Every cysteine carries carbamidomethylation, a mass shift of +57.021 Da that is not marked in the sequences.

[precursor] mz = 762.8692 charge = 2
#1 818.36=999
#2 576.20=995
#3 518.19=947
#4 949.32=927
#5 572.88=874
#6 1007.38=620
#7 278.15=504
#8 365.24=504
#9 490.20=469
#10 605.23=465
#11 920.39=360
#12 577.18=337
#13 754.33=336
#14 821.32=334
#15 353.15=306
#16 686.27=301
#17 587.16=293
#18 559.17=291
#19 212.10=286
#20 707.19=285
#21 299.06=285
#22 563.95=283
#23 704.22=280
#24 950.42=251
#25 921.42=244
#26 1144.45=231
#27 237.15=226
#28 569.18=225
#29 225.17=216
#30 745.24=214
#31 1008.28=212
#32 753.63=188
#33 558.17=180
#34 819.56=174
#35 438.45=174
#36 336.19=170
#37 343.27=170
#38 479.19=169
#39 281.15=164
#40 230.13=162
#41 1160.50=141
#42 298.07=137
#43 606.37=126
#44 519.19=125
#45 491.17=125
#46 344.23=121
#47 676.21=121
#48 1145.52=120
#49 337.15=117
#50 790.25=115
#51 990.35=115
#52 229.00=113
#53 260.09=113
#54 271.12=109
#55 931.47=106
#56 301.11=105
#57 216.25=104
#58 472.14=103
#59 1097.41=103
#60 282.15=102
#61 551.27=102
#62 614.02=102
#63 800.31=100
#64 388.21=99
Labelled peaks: 225.17 = b2; 260.09 = y2-H2O; 278.15 = y2; 353.15 = a4 or b7(2+); 365.24 = y3; 479.19 = y4; 490.20 = a5; 518.19 = b5; 519.19 = b5 isotope; 558.17 = y5-H2O; 559.17 = y5-NH3; 572.88 = y10(2+); 576.20 = y5; 577.18 = y5 isotope; 587.16 = b6-H2O; 605.23 = b6; 606.37 = b6 isotope; 686.27 = b7-H2O; 704.22 = b7; 707.19 = y6; 800.31 = b8-H2O; 818.36 = b8; 821.32 = y7; 920.39 = y8; 921.42 = y8 isotope; 931.47 = b9-H2O; 949.32 = b9; 950.42 = b9 isotope; 990.35 = y9-NH3; 1007.38 = y9; 1008.28 = y9 isotope; 1144.45 = y10; 1145.52 = y10 isotope; 1160.50 = b11
Shortlist: {"[Gln->pyro-Glu]-QIGVHSVNMPNSMK": "99%"}
PTMs: cyclisation to pyroglutamate on the N-terminus; Elemental formula: C64H105N19O20S2; Calculated mass: 1523.7225 Da; Precursor error: +0.9 ppm; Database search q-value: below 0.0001; Protein: Sporulation-specific transcriptional regulator GerR (gerR, O34549); Position in protein: 78-91; Organism: Bacillus subtilis; Precursor neutral mass: 1523.724 Da; Stretches of unproven order: Q1-I2, G3-V4, M13-K14

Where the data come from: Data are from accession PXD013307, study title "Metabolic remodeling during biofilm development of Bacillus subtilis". In terms of species, the sample is from Bacillus subtilis subsp. subtilis NCIB 3610 = ATCC 6051 = DSM 10. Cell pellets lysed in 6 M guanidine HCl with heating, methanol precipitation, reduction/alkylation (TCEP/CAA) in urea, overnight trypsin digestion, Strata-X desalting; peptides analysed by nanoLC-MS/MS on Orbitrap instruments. Proteolytic enzyme: trypsin. Fragment ions were generated by HCD. Expect fragment mass errors of up to 0.5 m/z.